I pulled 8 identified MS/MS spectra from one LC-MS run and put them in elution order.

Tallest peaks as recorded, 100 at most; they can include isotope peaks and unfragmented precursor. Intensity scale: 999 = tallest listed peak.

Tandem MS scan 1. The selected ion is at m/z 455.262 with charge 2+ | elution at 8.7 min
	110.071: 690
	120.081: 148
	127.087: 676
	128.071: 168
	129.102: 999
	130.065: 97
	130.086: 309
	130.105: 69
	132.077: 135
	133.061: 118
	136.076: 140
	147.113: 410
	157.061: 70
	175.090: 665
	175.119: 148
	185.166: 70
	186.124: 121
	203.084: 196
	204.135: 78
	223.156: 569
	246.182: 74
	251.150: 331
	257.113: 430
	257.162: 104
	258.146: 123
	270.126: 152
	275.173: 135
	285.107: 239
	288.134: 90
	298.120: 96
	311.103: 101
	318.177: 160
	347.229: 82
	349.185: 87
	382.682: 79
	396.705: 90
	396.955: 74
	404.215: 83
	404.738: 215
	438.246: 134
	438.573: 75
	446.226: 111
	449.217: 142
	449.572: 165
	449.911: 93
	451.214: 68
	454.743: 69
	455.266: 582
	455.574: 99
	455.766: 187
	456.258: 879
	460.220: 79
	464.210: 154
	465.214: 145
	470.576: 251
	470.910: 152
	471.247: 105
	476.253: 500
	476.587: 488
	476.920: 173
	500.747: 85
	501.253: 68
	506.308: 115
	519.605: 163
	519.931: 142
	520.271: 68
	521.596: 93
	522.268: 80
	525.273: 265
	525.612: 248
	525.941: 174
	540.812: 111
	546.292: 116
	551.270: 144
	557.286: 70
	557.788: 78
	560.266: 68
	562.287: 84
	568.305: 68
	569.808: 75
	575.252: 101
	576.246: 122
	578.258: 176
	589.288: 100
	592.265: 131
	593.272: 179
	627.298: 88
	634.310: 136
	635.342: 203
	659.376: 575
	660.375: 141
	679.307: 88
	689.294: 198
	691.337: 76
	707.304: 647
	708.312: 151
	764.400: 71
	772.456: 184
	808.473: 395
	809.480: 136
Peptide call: HILAAEQK [0.99]
Modified residues: none
Calculated mass: 908.5080 Da
Protein: Exocyst complex component 5 (Exoc5, Q3TPX4)
Organism: Mus musculus
Neutral mass: 908.509 Da
Fragment assignments:
129.10	y1-H2O
110.07	immonium H
659.38	y6
223.16	a2
147.11	y1
251.15	b2
130.09	y1-NH3
635.34	b6
772.46	y7
318.18	b6++
660.38	y6 isotope
275.17	y2
258.15	y2-NH3
546.29	y5
506.31	b5
257.16	y2-H2O
404.22	y3
130.11	y1-H2O isotope

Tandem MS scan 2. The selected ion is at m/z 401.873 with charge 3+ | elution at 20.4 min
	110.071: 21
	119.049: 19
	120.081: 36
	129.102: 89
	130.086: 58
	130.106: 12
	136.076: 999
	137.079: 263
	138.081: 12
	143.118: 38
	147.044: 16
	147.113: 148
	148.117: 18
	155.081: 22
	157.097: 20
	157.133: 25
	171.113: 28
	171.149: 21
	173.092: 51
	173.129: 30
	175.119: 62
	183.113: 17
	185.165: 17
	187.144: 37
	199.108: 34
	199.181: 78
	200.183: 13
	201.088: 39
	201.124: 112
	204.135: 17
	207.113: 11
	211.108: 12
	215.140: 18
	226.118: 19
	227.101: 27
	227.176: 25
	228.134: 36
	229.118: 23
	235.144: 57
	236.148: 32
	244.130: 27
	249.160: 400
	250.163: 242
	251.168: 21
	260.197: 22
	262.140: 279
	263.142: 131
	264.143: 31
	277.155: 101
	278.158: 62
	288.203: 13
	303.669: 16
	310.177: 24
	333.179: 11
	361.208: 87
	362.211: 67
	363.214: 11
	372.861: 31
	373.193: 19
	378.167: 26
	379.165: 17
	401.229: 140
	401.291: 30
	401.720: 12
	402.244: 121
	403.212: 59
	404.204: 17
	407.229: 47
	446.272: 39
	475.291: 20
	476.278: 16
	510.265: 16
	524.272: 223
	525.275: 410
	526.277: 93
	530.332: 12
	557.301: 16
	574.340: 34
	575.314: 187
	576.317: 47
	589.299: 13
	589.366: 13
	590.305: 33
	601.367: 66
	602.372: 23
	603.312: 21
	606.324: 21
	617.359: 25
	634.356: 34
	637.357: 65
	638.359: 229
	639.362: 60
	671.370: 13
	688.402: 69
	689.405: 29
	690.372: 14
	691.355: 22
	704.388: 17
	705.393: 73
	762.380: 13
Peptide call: SPGSLSLHDYK [0.90]
Modified residues: none
Calculated mass: 1202.5932 Da
Protein: Transcription factor JunB (Junb, P09450)
Organism: Mus musculus
Neutral mass: 1202.597 Da
Fragment assignments:
136.08	immonium Y
137.08	immonium Y isotope
147.11	y1
129.10	y1-H2O
130.09	y1-NH3
372.86	y10+++
310.18	y2
110.07	immonium H
157.10	a2
373.19	y10+++ isotope
148.12	y1 isotope
510.27	y9++
762.38	y6
138.08	immonium Y 2nd isotope
130.11	y1-H2O isotope

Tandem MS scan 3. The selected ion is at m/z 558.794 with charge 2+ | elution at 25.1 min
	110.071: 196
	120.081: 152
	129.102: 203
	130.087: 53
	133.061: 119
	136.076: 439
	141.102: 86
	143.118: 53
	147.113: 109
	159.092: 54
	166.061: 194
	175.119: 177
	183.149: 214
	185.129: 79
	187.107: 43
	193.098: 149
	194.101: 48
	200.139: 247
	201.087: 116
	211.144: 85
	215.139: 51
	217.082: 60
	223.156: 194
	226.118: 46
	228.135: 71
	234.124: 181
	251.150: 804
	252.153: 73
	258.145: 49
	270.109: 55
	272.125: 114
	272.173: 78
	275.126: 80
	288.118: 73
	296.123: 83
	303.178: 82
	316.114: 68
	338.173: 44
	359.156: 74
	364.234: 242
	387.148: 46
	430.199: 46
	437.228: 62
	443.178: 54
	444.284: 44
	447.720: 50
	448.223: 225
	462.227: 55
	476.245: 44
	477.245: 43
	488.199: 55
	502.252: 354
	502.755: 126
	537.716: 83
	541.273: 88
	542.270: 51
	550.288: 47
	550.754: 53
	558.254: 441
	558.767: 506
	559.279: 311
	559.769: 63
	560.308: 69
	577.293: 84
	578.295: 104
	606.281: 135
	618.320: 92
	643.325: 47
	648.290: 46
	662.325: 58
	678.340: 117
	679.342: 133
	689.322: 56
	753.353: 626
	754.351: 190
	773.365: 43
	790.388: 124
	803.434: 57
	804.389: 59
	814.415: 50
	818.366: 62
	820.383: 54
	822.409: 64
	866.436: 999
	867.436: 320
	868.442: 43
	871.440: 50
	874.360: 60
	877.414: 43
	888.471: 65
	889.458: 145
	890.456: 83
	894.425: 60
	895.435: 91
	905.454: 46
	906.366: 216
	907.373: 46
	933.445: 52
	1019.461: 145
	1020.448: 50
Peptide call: LHLFSSEQR [0.99]
Modified residues: none
Calculated mass: 1115.5724 Da
Protein: DnaJ heat shock protein family (Hsp40) member C13 (Dnajc13, D4AFX7)
Organism: Mus musculus
Neutral mass: 1115.573 Da
Fragment assignments:
866.44	y7
251.15	b2
753.35	y6
502.25	y8++
867.44	y7 isotope
364.23	b3
110.07	immonium H
223.16	a2
754.35	y6 isotope
175.12	y1
120.08	immonium F
606.28	y5
502.76	y8++ isotope
303.18	y2
252.15	b2 isotope
814.42	b7
868.44	y7 2nd isotope

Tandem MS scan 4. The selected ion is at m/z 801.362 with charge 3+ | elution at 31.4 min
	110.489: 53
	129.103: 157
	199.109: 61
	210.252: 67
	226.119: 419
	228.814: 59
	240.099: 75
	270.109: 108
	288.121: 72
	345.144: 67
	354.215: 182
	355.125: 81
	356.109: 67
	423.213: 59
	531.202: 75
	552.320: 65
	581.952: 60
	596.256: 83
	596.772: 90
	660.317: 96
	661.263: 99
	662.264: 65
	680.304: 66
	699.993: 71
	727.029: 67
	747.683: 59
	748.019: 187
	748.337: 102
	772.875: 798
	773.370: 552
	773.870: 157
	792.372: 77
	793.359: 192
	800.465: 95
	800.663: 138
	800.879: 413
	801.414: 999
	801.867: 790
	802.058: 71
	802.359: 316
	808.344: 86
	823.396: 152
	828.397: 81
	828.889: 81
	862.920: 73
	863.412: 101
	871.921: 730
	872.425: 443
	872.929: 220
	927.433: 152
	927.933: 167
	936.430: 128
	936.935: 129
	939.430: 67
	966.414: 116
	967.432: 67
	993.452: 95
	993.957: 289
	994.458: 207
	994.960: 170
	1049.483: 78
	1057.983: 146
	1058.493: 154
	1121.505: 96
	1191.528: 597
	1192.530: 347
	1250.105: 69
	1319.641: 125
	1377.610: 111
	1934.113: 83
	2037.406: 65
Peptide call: ASEQDEPTPQKPQSAFYYC(+57.02)R [0.99]
Modified residues: carbamidomethylation on C19
Calculated mass: 2401.0645 Da
Protein: Ral GTPase-activating protein subunit alpha-1 (Ralgapa1, Q6GYP7)
Organism: Mus musculus
Neutral mass: 2401.064 Da
Fragment assignments:
772.88	y12++
871.92	y14++
1191.53	y9
773.37	y12++ isotope
872.43	y14++ isotope
226.12	int PQ
1192.53	y9 isotope
993.96	y16++
872.93	y14++ 2nd isotope
994.46	y16++ isotope
354.22	int PQK
994.96	y16++ 2nd isotope
927.93	y15-H2O++ isotope
773.87	y12++ 2nd isotope
1058.49	y17++ isotope
823.40	y13++
927.43	y15-H2O++
1057.98	y17++
936.94	y15++ isotope
936.43	y15++
1319.64	y10
966.41	y7
270.11	b3-H2O
863.41	y14-NH3++
660.32	y10++
808.34	y5
596.26	y9++
1049.48	y17-NH3++
531.20	b5
862.92	y14-H2O++
288.12	b3
345.14	int SEQ
199.11	int PT

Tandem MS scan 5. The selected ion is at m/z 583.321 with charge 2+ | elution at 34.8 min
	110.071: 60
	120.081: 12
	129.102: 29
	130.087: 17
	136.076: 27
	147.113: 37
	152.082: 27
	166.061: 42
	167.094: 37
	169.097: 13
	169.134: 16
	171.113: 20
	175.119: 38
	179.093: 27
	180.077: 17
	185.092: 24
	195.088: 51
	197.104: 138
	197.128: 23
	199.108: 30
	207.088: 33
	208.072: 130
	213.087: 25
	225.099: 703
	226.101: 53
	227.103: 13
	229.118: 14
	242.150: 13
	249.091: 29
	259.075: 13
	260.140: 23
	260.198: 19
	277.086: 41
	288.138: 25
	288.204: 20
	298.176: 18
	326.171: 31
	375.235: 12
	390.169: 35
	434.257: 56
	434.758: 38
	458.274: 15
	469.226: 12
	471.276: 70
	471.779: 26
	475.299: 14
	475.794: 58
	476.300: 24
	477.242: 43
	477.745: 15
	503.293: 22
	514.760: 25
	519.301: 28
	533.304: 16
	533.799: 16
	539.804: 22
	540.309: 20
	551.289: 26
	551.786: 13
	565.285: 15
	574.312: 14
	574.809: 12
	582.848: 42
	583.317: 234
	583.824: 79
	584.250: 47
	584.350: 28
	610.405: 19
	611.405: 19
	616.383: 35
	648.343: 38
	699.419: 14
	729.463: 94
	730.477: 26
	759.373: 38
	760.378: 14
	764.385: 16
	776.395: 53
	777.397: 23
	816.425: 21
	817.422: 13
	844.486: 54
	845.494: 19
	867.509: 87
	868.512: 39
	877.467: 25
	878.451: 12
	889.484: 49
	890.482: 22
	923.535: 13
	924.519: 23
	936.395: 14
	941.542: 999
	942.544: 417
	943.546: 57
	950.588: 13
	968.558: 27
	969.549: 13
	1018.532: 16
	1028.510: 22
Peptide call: SHPDLLQLSR [0.98]
Modified residues: none
Calculated mass: 1164.6251 Da
Protein: Inverted formin-2 (Inf2, Q0GNC1)
Organism: Mus musculus
Neutral mass: 1164.627 Da
Fragment assignments:
941.54	y8
225.10	b2
942.54	y8 isotope
583.32	parent++
197.10	a2
729.46	y6
471.28	y8++
110.07	immonium H
943.55	y8 2nd isotope
844.49	y7
226.10	b2 isotope
175.12	y1
616.38	y5
207.09	b2-H2O
326.17	int PDL
471.78	y8++ isotope
213.09	int PD
185.09	int PD-CO
924.52	y8-NH3
539.80	y9++
503.29	y4
540.31	y9++ isotope
845.49	y7 isotope
574.31	parent-H2O++
229.12	int DL
242.15	int LQ
227.10	b2 2nd isotope
923.54	y8-H2O
574.81	parent-H2O++ isotope
375.24	y3
Apparently also in the isolation window: M(+15.99)ELQEMQLK, 2+, precursor 583.28. Ions: y1 147.11, y2 260.20, b2 277.09, b3 390.17, y5 648.34, y6 776.40, y7 889.48, y8 1018.53

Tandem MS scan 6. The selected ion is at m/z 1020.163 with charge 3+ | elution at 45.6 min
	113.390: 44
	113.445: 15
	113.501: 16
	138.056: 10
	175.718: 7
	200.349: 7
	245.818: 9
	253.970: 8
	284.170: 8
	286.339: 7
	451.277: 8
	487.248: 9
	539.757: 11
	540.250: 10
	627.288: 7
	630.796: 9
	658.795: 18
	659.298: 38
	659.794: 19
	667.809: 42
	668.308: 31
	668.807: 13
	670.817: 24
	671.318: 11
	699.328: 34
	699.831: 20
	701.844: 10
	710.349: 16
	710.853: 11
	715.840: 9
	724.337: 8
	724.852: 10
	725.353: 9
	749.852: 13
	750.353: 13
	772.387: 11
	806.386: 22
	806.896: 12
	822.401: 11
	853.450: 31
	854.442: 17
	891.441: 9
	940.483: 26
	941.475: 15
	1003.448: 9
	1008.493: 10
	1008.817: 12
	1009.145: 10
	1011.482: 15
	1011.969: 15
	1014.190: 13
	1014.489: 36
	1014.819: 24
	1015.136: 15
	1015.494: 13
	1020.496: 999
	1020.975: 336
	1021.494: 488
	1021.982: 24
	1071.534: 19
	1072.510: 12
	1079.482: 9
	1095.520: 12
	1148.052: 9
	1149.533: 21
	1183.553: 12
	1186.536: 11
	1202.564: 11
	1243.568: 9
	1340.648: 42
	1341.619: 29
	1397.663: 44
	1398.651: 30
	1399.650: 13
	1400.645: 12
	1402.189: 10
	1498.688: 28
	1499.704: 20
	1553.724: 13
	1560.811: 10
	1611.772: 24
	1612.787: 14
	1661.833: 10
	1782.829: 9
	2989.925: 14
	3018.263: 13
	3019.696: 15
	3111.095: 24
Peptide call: QQHEQLNEAAQGILTGPGDMSPSASQVHK [0.99]
Modified residues: none
Calculated mass: 3057.4574 Da
Protein: Microtubule-actin cross-linking factor 1, isoforms 1/2/3/4 (Macf1, Q9QXZ0)
Organism: Mus musculus
Neutral mass: 3057.467 Da
Fragment assignments:
1397.66	y14
667.81	b12++
1340.65	y13
659.30	b12-NH3++
1014.49	parent-NH3+++
699.33	y14++
668.31	b12++ isotope
853.45	y8
1498.69	y15
940.48	y9
670.82	y13++
1014.82	parent-NH3+++ isotope
1611.77	y16
806.39	y16++
1149.53	b10
699.83	y14++ isotope
1071.53	y10
658.80	b12-H2O++
1612.79	y16 isotope
749.85	y15++
668.81	b12++ 2nd isotope
750.35	y15++ isotope
772.39	b14-NH3++
539.76	b9++
671.32	y13++ isotope
1186.54	y11
822.40	b15-H2O++
1661.83	b15
1148.05	y23++
1243.57	y12
891.44	y18++
715.84	b13-NH3++
630.80	b11-NH3++
724.34	b13++
284.17	y2

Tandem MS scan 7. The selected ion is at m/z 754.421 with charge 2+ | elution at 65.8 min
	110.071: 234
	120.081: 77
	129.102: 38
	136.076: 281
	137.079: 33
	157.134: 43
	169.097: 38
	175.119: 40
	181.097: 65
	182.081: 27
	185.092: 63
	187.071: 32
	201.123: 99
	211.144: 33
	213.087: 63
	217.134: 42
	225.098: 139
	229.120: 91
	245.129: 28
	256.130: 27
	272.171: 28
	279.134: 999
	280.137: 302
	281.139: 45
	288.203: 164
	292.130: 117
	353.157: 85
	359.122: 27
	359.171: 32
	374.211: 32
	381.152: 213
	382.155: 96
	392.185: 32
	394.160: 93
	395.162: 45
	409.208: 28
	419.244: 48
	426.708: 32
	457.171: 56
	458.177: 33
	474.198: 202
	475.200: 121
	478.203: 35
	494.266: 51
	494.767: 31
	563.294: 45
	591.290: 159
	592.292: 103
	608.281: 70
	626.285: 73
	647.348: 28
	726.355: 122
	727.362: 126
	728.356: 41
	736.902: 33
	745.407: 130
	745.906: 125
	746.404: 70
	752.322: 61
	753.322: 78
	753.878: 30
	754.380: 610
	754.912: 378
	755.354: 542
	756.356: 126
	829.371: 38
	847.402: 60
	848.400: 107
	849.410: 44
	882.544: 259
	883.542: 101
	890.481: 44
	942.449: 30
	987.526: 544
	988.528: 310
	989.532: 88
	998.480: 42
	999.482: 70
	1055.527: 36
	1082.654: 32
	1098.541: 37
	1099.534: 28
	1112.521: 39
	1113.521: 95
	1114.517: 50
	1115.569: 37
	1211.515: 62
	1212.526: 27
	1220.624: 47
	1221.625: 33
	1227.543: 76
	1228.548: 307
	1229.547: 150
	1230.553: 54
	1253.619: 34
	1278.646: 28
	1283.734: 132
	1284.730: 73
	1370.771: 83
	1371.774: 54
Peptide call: HSSNSLPGLIVDLR [0.90]
Modified residues: none
Calculated mass: 1506.8154 Da
Protein: Vacuolar protein sorting-associated protein 45 (Vps45, P97390)
Organism: Mus musculus
Neutral mass: 1506.827 Da
Fragment assignments:
882.54	y8
110.07	immonium H
288.20	y2
225.10	b2
1283.73	y12
745.41	parent-H2O++
745.91	parent-H2O++ isotope
883.54	y8 isotope
1370.77	y13
1284.73	y12 isotope
626.29	b6
746.40	parent-H2O++ 2nd isotope
608.28	b6-H2O
1371.77	y13 isotope
1220.62	b12
175.12	y1
1221.63	b12 isotope
1082.65	y10

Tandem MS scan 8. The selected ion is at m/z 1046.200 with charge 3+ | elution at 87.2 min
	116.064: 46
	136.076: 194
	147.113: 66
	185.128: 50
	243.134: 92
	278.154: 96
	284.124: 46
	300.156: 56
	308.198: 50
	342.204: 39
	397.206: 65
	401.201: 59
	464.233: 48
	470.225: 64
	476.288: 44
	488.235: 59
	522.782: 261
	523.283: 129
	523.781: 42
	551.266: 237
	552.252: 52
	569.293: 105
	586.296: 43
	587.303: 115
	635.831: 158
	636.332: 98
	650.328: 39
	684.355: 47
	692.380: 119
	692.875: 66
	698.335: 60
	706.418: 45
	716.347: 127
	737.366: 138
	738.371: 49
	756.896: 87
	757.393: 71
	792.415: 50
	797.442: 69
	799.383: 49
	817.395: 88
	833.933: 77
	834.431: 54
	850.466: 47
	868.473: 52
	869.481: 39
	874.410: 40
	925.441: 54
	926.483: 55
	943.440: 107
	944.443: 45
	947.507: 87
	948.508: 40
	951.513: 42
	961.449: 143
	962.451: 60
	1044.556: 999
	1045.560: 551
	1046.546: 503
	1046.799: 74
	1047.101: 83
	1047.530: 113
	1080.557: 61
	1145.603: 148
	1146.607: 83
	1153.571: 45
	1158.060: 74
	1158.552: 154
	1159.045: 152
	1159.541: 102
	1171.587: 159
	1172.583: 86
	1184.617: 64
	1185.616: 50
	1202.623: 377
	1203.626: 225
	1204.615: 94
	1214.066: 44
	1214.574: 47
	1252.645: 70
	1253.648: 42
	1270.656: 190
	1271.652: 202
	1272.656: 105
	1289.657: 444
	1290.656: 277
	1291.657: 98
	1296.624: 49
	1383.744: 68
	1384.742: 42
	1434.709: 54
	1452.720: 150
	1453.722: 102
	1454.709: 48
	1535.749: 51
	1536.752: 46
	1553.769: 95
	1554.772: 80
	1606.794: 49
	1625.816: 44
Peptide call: LADTSVETGSPIVLEATYSGTPPISVSWMK [0.99]
Modified residues: none
Calculated mass: 3135.5686 Da
Protein: Titin (Ttn, A2ASS6)
Organism: Mus musculus
Neutral mass: 3135.578 Da
Fragment assignments:
1044.56	y9
1045.56	y9 isotope
1289.66	y12
1202.62	y11
1290.66	y12 isotope
522.78	y9++
551.27	y4
1203.63	y11 isotope
1271.65	y12-H2O
136.08	immonium Y
1270.66	b13
1171.59	b12
1452.72	y13
1145.60	y10
961.45	b10
737.37	y6
523.28	y9++ isotope
716.35	b7
587.30	b6
943.44	b10-H2O
569.29	b6-H2O
1272.66	y12-H2O isotope
1453.72	y13 isotope
1291.66	y12 2nd isotope
278.15	y2
1553.77	y14
243.13	int LE
817.40	b8
947.51	y8
1172.58	b12 isotope
1146.61	y10 isotope
1554.77	y14 isotope
1252.65	b13-H2O
1383.74	b14
147.11	y1
1184.62	y11-H2O
470.23	b5-H2O
698.34	b7-H2O
962.45	b10 isotope
488.24	b5
401.20	b4
300.16	b3
1434.71	y13-H2O
1535.75	y14-H2O
1185.62	y11-H2O isotope
308.20	int PPI
185.13	b2
799.38	b8-H2O
738.37	y6 isotope
1606.79	y15-H2O
464.23	y3
1536.75	y14-H2O isotope
944.44	b10-H2O isotope
1153.57	b12-H2O
1253.65	b13-H2O isotope
1384.74	b14 isotope
523.78	y9++ 2nd isotope
874.41	b9
948.51	y8 isotope
650.33	y5
342.20	int VLE

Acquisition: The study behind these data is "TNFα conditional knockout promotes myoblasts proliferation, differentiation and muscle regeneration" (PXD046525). The origin of the sample is Mus musculus. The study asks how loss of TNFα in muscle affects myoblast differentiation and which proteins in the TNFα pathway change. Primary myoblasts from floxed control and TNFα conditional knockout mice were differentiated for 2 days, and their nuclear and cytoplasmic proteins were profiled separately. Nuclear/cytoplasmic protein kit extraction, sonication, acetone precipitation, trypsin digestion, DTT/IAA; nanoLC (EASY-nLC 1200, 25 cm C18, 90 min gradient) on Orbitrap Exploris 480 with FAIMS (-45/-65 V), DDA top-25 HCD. The sample: material: primary myoblasts; genotype: floxed control (Tnf flox); time: 2 days differentiation; extract: nuclear protein fraction. Proteolysis: trypsin. MS/MS on Orbitrap Exploris 480, fragmentation by HCD.